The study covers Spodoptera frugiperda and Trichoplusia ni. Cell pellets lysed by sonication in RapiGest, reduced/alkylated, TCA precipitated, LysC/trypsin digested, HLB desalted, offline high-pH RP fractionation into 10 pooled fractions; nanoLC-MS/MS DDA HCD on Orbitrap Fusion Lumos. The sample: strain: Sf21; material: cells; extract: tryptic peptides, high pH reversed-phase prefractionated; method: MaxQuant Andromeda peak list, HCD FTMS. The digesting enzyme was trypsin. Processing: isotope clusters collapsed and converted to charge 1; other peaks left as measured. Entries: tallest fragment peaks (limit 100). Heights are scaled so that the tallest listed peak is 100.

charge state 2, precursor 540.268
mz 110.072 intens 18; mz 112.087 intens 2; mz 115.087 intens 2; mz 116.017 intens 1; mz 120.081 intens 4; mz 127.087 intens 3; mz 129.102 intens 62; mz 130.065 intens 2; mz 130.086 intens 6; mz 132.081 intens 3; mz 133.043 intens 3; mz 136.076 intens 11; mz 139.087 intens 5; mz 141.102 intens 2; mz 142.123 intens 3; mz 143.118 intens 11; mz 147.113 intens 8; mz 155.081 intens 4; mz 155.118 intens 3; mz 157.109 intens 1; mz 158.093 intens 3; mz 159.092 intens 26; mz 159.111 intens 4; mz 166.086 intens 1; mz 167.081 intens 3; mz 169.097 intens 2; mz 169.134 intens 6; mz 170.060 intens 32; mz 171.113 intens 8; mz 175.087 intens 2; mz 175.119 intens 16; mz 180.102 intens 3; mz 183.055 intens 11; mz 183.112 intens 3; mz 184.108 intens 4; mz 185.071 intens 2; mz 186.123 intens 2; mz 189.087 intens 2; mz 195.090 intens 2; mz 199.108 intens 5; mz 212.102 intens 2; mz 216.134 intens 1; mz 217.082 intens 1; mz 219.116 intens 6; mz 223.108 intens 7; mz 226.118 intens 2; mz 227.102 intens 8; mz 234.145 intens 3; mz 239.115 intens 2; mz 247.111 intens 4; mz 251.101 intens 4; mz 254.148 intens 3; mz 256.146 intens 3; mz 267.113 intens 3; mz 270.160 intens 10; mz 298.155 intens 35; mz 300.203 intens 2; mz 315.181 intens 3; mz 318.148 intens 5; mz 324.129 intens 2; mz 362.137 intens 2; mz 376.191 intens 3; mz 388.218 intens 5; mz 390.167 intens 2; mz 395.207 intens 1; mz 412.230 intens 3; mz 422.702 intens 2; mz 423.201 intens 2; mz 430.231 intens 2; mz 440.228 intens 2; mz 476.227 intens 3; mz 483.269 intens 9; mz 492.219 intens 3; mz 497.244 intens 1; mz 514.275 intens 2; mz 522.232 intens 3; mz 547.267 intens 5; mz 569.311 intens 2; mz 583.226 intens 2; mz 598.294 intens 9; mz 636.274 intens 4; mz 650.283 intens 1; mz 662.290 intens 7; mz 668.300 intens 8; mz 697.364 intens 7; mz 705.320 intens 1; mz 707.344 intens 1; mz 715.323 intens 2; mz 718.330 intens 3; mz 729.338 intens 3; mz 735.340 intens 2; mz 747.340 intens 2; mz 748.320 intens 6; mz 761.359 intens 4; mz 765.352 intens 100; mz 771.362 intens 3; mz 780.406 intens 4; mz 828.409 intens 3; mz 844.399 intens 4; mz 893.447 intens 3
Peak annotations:
  112.09 immonium R-NH3
  136.08 immonium Y
  157.11 y1-H2O
  158.09 y1-NH3
  159.09 immonium W
  175.12 y1
  298.16 b2-NH3
  315.18 b2
  376.19 y3
  390.17 internal-PEY
  395.21 b3-NH3
  412.23 b3
  522.23 y4-NH3
  650.28 y5-H2O
  668.30 y5
  747.34 y6-H2O
  748.32 y6-NH3
  765.35 y6
  893.45 y7
Call: WKPEYSNR
Probability correct: 0.90
Could also be: nothing close
Calculated mass: 1078.5196 Da | Backbone bonds with an ion: 5 of 7